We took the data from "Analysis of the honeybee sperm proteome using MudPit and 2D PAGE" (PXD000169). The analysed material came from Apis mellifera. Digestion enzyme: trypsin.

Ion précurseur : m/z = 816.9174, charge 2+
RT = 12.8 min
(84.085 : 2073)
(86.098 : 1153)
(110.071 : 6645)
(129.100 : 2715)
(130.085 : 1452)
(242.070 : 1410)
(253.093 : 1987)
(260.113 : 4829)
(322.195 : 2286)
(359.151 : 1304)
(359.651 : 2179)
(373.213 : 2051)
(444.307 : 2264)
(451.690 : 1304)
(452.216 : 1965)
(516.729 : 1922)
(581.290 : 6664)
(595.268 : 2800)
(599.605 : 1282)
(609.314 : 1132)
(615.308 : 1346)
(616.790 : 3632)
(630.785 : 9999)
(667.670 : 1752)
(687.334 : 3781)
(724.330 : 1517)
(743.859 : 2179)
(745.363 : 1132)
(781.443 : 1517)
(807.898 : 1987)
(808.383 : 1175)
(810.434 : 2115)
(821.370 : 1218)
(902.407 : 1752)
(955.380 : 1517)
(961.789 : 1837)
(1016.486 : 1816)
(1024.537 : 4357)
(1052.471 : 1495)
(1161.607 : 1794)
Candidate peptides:
  GSDLVHDQAEHALLK (secure, 99%)
Modified residues: none | Molecular formula: C70H113N21O24 | Error: -4.0 ppm | Protein: Tektin (411725, A0A7M7R7A9) | Taxon: Apis mellifera | Residues the ladder does not order: G1-V5, A9-E10
Fragment assignments:
(84.085 : 2073) = unknown
(86.098 : 1153) = immonium L/I
(110.071 : 6645) = immonium H
(129.100 : 2715) = y1-H2O
(130.085 : 1452) = y1-NH3
(242.070 : 1410) = b3-H2O
(253.093 : 1987) = int. HD
(260.113 : 4829) = unknown
(322.195 : 2286) = unknown
(359.151 : 1304) = unknown
(359.651 : 2179) = unknown
(373.213 : 2051) = unknown
(444.307 : 2264) = y4
(451.690 : 1304) = unknown
(452.216 : 1965) = unknown
(516.729 : 1922) = unknown
(581.290 : 6664) = y10^2+
(595.268 : 2800) = b11^2+
(599.605 : 1282) = unknown
(609.314 : 1132) = b6
(615.308 : 1346) = unknown
(616.790 : 3632) = unknown
(630.785 : 9999) = b12^2+
(667.670 : 1752) = unknown
(687.334 : 3781) = b13^2+
(724.330 : 1517) = b7
(743.859 : 2179) = b14^2+
(745.363 : 1132) = unknown
(781.443 : 1517) = y7
(807.898 : 1987) = parent-H2O^2+
(808.383 : 1175) = parent-NH3^2+
(810.434 : 2115) = unknown
(821.370 : 1218) = unknown
(902.407 : 1752) = unknown
(955.380 : 1517) = unknown
(961.789 : 1837) = unknown
(1016.486 : 1816) = unknown
(1024.537 : 4357) = y9
(1052.471 : 1495) = b10
(1161.607 : 1794) = y10